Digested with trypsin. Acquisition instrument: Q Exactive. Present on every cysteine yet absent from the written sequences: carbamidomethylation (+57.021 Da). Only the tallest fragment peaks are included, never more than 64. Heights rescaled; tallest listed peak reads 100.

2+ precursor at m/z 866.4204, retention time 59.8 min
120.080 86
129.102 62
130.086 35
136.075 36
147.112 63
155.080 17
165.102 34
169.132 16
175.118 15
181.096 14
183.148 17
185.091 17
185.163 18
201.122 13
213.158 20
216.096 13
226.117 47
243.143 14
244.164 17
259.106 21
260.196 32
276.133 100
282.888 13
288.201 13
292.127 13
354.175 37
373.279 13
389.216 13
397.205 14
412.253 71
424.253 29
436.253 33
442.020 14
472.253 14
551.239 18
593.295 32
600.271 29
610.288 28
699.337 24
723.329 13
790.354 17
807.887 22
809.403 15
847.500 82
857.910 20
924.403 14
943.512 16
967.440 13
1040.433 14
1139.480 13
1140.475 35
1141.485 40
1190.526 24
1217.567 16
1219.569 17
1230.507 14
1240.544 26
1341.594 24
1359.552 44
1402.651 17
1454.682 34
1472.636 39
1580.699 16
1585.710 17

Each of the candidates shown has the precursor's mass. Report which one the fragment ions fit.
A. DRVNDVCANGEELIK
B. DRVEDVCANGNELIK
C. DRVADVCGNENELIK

DRVNDVCANGEELIK (A). The b and y ions that match come to 10 for A, 7 for B and 7 for C.

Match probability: 0.99
Marked peaks: 129.102 y1-H2O+ | 130.086 y1-NH3+ | 147.112 y1+ | 260.196 y2+ | 354.175 b3-NH3+ | 373.279 y3+ | 551.239 b10++ | 600.271 b5+ | 699.337 b6+ | 857.910 p-NH3++ | 1230.507 b11+ | 1359.552 b12+ | 1472.636 b13+ | 1585.710 b14+